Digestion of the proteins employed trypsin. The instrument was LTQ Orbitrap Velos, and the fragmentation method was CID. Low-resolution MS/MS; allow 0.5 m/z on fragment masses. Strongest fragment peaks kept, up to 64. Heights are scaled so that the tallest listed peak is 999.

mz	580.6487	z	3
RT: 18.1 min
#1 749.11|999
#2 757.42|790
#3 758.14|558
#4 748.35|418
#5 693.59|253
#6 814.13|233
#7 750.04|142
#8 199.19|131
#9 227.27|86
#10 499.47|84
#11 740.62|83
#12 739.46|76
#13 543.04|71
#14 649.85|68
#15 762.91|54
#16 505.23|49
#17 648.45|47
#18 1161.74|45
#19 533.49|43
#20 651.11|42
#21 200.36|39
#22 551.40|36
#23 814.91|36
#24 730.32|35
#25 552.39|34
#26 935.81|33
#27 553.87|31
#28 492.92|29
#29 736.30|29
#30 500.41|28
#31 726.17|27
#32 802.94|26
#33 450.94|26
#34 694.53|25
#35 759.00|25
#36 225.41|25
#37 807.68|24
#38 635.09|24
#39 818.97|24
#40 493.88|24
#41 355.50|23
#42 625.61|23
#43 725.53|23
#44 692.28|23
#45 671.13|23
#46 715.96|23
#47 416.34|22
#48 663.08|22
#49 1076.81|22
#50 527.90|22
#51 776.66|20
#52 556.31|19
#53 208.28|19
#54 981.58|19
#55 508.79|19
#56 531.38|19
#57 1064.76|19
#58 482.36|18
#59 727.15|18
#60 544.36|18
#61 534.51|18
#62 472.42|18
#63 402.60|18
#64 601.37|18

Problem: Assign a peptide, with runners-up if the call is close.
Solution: LIQSHPESAEDLK(+8)EK(+8)
Probability correct: 99%
Could also be: nothing close

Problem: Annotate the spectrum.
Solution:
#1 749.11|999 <?>
#2 757.42|790 <y13++>
#3 758.14|558 <?>
#4 748.35|418 <y13-H2O++>
#5 693.59|253 <y12++>
#6 814.13|233 <y14++>
#7 750.04|142 <?>
#8 199.19|131 <a2>
#9 227.27|86 <b2>
#10 499.47|84 <y13-H2O+++>
#11 740.62|83 <?>
#12 739.46|76 <?>
#13 543.04|71 <?>
#14 649.85|68 <y11++>
#15 762.91|54 <?>
#16 505.23|49 <?>
#17 648.45|47 <y5>
#18 1161.74|45 <y10>
#19 533.49|43 <y4>
#20 651.11|42 <?>
#21 200.36|39 <?>
#22 551.40|36 <?>
#23 814.91|36 <?>
#24 730.32|35 <?>
#25 552.39|34 <?>
#26 935.81|33 <?>
#27 553.87|31 <?>
#28 492.92|29 <?>
#29 736.30|29 <?>
#30 500.41|28 <?>
#31 726.17|27 <?>
#32 802.94|26 <?>
#33 450.94|26 <?>
#34 694.53|25 <?>
#35 759.00|25 <?>
#36 225.41|25 <?>
#37 807.68|24 <?>
#38 635.09|24 <?>
#39 818.97|24 <?>
#40 493.88|24 <?>
#41 355.50|23 <?>
#42 625.61|23 <?>
#43 725.53|23 <?>
#44 692.28|23 <?>
#45 671.13|23 <?>
#46 715.96|23 <?>
#47 416.34|22 <?>
#48 663.08|22 <?>
#49 1076.81|22 <?>
#50 527.90|22 <?>
#51 776.66|20 <?>
#52 556.31|19 <?>
#53 208.28|19 <?>
#54 981.58|19 <?>
#55 508.79|19 <?>
#56 531.38|19 <?>
#57 1064.76|19 <?>
#58 482.36|18 <?>
#59 727.15|18 <?>
#60 544.36|18 <?>
#61 534.51|18 <y4 isotope>
#62 472.42|18 <?>
#63 402.60|18 <?>
#64 601.37|18 <?>

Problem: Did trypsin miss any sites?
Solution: Zero.

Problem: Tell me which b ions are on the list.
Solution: b2.